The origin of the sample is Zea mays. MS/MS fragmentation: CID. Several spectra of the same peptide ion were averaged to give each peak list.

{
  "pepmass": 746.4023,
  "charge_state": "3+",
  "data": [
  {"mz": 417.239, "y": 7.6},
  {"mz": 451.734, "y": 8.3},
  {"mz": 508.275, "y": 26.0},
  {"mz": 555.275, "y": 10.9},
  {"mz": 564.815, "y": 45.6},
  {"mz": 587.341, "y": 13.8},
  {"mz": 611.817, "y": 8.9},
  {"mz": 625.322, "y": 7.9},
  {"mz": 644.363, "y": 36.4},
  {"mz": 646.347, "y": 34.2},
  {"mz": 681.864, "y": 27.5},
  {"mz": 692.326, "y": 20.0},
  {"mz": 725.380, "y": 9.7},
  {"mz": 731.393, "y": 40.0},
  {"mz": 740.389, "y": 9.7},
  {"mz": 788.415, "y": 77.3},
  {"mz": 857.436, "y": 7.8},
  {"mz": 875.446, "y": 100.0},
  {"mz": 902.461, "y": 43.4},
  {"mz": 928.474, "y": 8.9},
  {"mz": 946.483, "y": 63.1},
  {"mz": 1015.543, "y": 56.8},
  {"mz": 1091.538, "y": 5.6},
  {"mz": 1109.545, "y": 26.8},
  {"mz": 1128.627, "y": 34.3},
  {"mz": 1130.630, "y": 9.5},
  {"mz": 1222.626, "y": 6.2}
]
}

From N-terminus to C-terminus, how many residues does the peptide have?
Residues: 21.

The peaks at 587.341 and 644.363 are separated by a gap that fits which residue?
The step is 57.022; glycine (G) has residue mass 57.021 and matches it.

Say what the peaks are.
ion	m/z
y(3) +LER	417.239
y(5) +GL	587.341
y(6) +G	644.363
y(7) +S	731.393
y(8) +G	788.415
y(9) +S	875.446
y(10) +A	946.483
y(11) +Y	1109.545
y(11)^2	555.275
y(12) +L	1222.626
y(12)^2	611.817
b(6)	692.326
b(8) +PL	902.461
b(8)^2	451.734
b(9) +I	1015.543
b(9)^2	508.275
b(10) +L	1128.627
b(10)^2	564.815
b(11)^2 +Y	646.347
b(12)^2 +A	681.864
b(13)^2 +S	725.380
y(9)-H2O	857.436
y(10)-H2O	928.474
y(11)-H2O	1091.538
p-H2O^3	740.389

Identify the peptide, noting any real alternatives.
ETHPNLPLILYASGSGGLLER
Confidence in the match: 99%

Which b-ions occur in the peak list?
b6, b8, b9, b10, b11, b12 and b13.

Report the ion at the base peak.
The ion y(9) accounts for m/z 875.446: the last 9 residues (SGSGGLLER), charge 1+.